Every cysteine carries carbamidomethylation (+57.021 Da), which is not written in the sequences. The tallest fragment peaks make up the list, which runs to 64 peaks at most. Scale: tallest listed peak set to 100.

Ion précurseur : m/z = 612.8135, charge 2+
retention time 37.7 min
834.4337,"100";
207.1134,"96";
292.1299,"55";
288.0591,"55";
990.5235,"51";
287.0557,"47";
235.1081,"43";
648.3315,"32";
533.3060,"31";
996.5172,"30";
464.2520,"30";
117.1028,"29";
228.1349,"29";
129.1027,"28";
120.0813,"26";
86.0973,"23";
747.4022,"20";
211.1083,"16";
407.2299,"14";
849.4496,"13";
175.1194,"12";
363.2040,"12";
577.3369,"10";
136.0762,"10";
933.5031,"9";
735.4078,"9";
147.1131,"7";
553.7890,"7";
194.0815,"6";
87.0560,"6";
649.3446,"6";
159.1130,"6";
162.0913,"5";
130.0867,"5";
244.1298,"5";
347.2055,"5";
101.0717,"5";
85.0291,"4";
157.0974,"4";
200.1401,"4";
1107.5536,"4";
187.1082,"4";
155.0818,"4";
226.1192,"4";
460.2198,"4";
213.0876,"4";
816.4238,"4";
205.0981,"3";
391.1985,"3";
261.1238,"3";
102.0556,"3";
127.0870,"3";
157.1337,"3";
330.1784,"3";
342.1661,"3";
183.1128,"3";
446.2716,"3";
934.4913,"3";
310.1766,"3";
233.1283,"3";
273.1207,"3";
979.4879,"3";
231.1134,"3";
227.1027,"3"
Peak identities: 120.08: imm F, 129.10: int. GV-CO, 157.10: int. GV, 159.11: int. VS-CO, 175.12: y1, 187.11: int. VS, 205.10: int. FG, 207.11: a2, 226.12: int. GVS-H2O, 235.11: b2, 244.13: int. GVS, 292.13: b3, 330.18: y3-NH3, 347.21: y3, 363.20: a4, 391.20: b4, 446.27: y4, 460.22: b5-H2O, 533.31: y5, 648.33: y6, 747.40: y7, 816.42: y8-H2O, 834.43: y8, 933.50: y9, 990.52: y10
Ranking:
1) SFGVSVDSVTAR	confident, 99%
Precursor error: -1.8 ppm
Explained intensity: 57%
Protein match: Ribokinase (FUG_LOCUS89380, A0A2H3HDL5)
Order not shown by the fragments: S1-F2, T10-A11

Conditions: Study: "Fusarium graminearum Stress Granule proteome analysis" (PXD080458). Sample: Fusarium graminearum. The protease used was trypsin. Measured on Q Exactive.